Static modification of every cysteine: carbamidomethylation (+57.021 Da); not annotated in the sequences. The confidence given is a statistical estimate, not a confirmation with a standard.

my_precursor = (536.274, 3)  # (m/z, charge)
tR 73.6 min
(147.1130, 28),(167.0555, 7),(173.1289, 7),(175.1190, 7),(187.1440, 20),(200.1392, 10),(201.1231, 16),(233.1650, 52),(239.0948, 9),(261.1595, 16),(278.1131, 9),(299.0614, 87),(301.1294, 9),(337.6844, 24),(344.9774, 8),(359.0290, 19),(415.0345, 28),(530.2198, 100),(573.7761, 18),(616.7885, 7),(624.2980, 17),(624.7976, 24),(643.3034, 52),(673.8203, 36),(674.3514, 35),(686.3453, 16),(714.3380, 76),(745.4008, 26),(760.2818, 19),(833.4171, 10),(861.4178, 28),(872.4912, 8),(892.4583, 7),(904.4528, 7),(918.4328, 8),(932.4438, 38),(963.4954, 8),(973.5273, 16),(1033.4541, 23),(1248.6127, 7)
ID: LFVTLDENNREEK 0.98
Mods: none
Formula: C69H111N19O25
Monoisotopic mass: 1605.7999 Da
Matched intensity: 20%
Organism: Bdellovibrio bacteriovorus
Stretches of unproven order: L1-F2, E7-E12
Ions assigned:
(147.1130, 28) [y1],(167.0555, 7) [?],(173.1289, 7) [?],(175.1190, 7) [?],(187.1440, 20) [?],(200.1392, 10) [?],(201.1231, 16) [?],(233.1650, 52) [a2],(239.0948, 9) [?],(261.1595, 16) [b2],(278.1131, 9) [?],(299.0614, 87) [?],(301.1294, 9) [?],(337.6844, 24) [?],(344.9774, 8) [?],(359.0290, 19) [?],(415.0345, 28) [?],(530.2198, 100) [?],(573.7761, 18) [y9++],(616.7885, 7) [?],(624.2980, 17) [y10++],(624.7976, 24) [y10++ iso1],(643.3034, 52) [?],(673.8203, 36) [?],(674.3514, 35) [?],(686.3453, 16) [?],(714.3380, 76) [?],(745.4008, 26) [?],(760.2818, 19) [?],(833.4171, 10) [?],(861.4178, 28) [?],(872.4912, 8) [?],(892.4583, 7) [?],(904.4528, 7) [?],(918.4328, 8) [y7],(932.4438, 38) [?],(963.4954, 8) [?],(973.5273, 16) [?],(1033.4541, 23) [y8],(1248.6127, 7) [?]
Probably co-isolated: REEDLAFAHYNLK (3+), giving b4 at 530.2198, b5 at 643.3034, b6 at 714.3380, y6 at 745.4008, b8 at 932.4438

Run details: Experimental condition: organism: Bdellovibrio bacteriovorus; material: cells; extract: whole cell extract; method: Q Exactive, HCD, 120 min gradient. The proteins underwent trypsin digestion. How were the ions fragmented? By HCD.